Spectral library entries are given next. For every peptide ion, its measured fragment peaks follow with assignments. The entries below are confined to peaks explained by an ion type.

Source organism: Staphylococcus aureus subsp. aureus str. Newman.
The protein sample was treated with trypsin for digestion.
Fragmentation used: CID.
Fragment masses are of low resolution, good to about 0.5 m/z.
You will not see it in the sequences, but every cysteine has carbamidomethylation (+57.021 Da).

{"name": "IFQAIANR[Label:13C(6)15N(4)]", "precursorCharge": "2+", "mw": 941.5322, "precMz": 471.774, "mz_array": [185.1,233.2,261.2,299.2,341.7,370.2,389.2,415.2,443.2,460.3,462.5,483.3,554.4,556.4,573.3,644.4,665.4,682.4,829.5], "intensity_array": [3,28,28,15,32,48,30,16,5,25,32,34,69,4,31,13,6,100,7], "annotation": ["y_1","a_2","b_2","y_2","y_6^2","y_3","b_3","y_7^2","b_4-17","b_4","precursor-18^2","y_4","y_5","b_5-17","b_5","b_6","y_6-17","y_6","y_7"]}
Match probability: 99%

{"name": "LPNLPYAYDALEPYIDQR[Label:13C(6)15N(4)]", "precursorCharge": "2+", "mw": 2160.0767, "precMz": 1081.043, "mz_array": [313.2,325.1,428.2,438.3,801.5,802.4,862.5,930.5,931.7,932.5,1024.8,1043.7,1114.7,1115.6,1229.5,1230.6,1231.7,1342.8,1392.8,1393.8,1463.7,1464.9,1604.0,1626.8,1723.9,1724.9,1733.9,1735.0,1849.1,1850.0], "intensity_array": [7,6,7,9,100,27,17,35,15,6,19,16,30,11,26,13,10,7,33,16,19,10,5,7,86,60,6,8,7,8], "annotation": ["y_2","b_3","y_3","b_4","y_6","y_6 iso1","y_14^2","y_7","y_7 iso1","b_8","y_17^2","y_8","y_9","y_9 iso1","y_10","y_10 iso1","b_11","b_12-18","y_11","y_11 iso1","y_12","y_12 iso1","b_14-17","y_13","y_14","y_14 iso1","b_15","b_15 iso1","b_16","b_16 iso1"]}
Match probability: 99%

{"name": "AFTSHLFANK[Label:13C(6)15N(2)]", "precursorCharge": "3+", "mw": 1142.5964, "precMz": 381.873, "mz_array": [120.1,191.1,219.0,320.2,375.9,412.8,463.3,487.3,495.2,526.3,527.8,536.6], "intensity_array": [4,12,9,4,29,5,100,4,3,3,45,10], "annotation": ["F immonium","a_2","b_2","b_3","precursor-18^3","y_7^2","y_8^2","y_4","b_9^2","b_5-18","y_9-18^2","y_9^2"]}
Match probability: 99%

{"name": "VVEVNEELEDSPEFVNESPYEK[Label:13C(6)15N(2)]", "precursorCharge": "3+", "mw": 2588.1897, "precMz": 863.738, "mz_array": [544.3,631.3,632.2,670.5,674.2,742.5,775.1,799.4,839.6,874.5,912.5,973.5,980.1,1014.5,1016.1,1023.5,1041.6,1073.1,1156.6,1157.6,1196.1,1218.4,1243.6,1469.7,1470.7], "intensity_array": [65,31,7,8,28,7,15,9,15,13,16,7,100,11,7,51,12,14,12,9,11,11,11,13,11], "annotation": ["y_4","y_5","y_5 iso1","b_6","y_11^2","y_6-18","y_13^2","b_7","y_14^2","y_7","b_8","y_8","b_17^2","b_18-18^2","y_17-18^2","b_18^2","b_9","y_18-18^2","b_10","b_10 iso1","y_20^2","b_21^2","b_11","b_13","b_13 iso1"]}
Match probability: 99%